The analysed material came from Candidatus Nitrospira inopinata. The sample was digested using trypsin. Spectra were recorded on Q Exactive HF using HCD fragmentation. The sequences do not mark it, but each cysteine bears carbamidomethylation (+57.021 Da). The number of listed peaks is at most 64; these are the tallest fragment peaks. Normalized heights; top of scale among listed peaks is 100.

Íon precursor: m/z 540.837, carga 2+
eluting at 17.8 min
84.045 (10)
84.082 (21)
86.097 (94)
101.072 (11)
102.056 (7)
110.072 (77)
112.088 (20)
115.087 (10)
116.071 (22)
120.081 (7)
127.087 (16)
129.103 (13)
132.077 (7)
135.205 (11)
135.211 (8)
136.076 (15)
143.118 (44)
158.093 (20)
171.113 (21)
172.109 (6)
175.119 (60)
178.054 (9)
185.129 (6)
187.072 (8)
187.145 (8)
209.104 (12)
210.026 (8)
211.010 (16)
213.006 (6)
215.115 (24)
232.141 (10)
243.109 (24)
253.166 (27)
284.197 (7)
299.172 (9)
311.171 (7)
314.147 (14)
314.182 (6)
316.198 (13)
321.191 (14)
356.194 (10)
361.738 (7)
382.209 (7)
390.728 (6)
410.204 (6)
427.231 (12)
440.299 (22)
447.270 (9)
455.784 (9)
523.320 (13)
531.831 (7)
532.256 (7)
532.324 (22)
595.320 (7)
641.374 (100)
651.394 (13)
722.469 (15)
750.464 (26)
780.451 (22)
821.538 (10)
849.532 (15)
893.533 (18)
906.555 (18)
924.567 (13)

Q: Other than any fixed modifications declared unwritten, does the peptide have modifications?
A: Negative.

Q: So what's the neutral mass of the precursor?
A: Neutral mass: 1079.659 Da; formula: (m/z − 1.00728) × 2.

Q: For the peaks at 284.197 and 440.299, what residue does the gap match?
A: The distance between the peaks is 156.102, which fits the residue mass of arginine (R), 156.101.

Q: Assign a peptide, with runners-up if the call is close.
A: GIIRPNVVGR (confident, 99%)

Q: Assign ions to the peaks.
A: 175.12 y1+, 232.14 y2+, 641.37 y6+, 321.19 y6++, 455.78 y8++, 171.11 b2+, 284.20 b3+, 440.30 b4+, 651.39 b6+, 750.46 b7+, 849.53 b8+, 906.56 b9+, 158.09 y1-NH3+, 215.12 y2-NH3+, 314.18 y3-NH3+, 780.45 y7-NH3+, 390.73 y7-NH3++, 893.53 y8-NH3+, 447.27 y8-NH3++, 143.12 a2+, 722.47 a7+, 821.54 a8+, 531.83 precursor-H2O++, 532.32 precursor-NH3++, 311.17 int(PNV), 86.10 immonium L/I, 112.09 immonium R-NH3

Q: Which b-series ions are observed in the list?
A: b2, b3, b4, b6, b7, b8 and b9.